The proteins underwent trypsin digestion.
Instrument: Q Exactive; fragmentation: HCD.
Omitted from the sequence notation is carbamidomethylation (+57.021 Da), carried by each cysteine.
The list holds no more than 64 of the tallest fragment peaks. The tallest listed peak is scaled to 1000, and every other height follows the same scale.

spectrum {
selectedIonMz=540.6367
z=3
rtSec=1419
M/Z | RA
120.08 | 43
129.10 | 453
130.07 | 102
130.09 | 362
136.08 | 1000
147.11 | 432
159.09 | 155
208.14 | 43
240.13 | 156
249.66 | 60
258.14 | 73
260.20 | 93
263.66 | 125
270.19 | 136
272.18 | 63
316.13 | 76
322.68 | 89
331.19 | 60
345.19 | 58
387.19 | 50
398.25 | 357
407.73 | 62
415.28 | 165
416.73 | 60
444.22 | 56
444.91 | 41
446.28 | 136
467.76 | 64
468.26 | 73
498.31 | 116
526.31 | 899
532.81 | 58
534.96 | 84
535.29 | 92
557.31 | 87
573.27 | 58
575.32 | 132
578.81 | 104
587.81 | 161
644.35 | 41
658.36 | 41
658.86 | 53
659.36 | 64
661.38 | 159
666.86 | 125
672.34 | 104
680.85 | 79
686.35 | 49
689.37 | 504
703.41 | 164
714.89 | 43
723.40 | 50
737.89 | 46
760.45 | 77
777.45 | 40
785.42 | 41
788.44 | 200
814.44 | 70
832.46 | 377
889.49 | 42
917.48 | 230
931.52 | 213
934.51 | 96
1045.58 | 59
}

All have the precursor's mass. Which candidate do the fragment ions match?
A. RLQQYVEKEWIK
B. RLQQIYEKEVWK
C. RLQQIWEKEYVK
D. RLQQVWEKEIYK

A

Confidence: 99%
Interpreted peaks: 129.10 [y1-18]; 130.09 [y1-17]; 136.08 [imm. Y]; 147.11 [y1]; 159.09 [imm. W]; 240.13 [int EK-18]; 258.14 [int EK]; 260.20 [y2]; 263.66 [b4^2]; 270.19 [b2]; 316.13 [int EW]; 345.19 [b5^2]; 387.19 [int EKE]; 398.25 [b3]; 407.73 [y6-18^2]; 416.73 [y6^2]; 444.22 [int KEW]; 446.28 [y3]; 498.31 [a4]; 526.31 [b4]; 534.96 [parent-17^3]; 535.29 [parent-17^3 M+1]; 557.31 [y4-18]; 573.27 [int EKEW]; 575.32 [y4]; 578.81 [b9-18^2]; 587.81 [b9^2]; 661.38 [a5]; 666.86 [y10-18^2]; 672.34 [b5-17]; 680.85 [b10^2]; 689.37 [b5]; 703.41 [y5]; 723.40 [y11-18^2]; 760.45 [a6]; 788.44 [b6]; 814.44 [y6-18]; 832.46 [y6]; 889.49 [a7]; 917.48 [b7]; 931.52 [y7]; 1045.58 [b8]